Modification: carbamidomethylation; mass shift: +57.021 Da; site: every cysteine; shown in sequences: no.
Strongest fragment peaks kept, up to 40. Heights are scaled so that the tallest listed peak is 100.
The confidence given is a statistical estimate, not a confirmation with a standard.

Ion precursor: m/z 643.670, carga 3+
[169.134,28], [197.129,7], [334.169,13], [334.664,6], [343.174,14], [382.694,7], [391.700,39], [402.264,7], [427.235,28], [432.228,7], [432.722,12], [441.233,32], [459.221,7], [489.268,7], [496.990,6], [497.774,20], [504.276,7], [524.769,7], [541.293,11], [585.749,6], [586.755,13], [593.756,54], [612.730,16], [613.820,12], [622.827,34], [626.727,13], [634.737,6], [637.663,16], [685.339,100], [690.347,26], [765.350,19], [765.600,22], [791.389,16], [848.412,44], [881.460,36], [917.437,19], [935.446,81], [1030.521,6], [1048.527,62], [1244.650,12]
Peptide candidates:
- ARGNGTQPVLSGTGEETVR, probability 0.90
Modifications: none
Calculated monoisotopic mass: 1927.9712 Da
Matched intensity: 78%
Protein match: BTB/POZ domain-containing protein KCTD3 (KCTD3, Q9Y597)
Neutral mass: 1927.988 Da
Order taken from the database: A1-Q7, G14-E15, E16-R19
Fragment ions:
169.134,int PV-28
197.129,int PV
334.169,b7-18(2+)
343.174,b7(2+)
382.694,b8-18(2+)
391.700,b8(2+)
432.228,b9-18(2+)
432.722,b9-17(2+)
441.233,b9(2+)
459.221,y9-18(2+)
489.268,b10-17(2+)
497.774,b10(2+)
504.276,y4
524.769,y10(2+)
541.293,b11(2+)
613.820,y12-18(2+)
622.827,y12(2+)
637.663,prec-18(3+)
685.339,b7
690.347,y6
791.389,y7
848.412,y8
881.460,b9
917.437,y9-18
935.446,y9
1030.521,y10-18
1048.527,y10
1244.650,y12

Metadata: Origin (species): Homo sapiens. MS2 fragmentation method: HCD.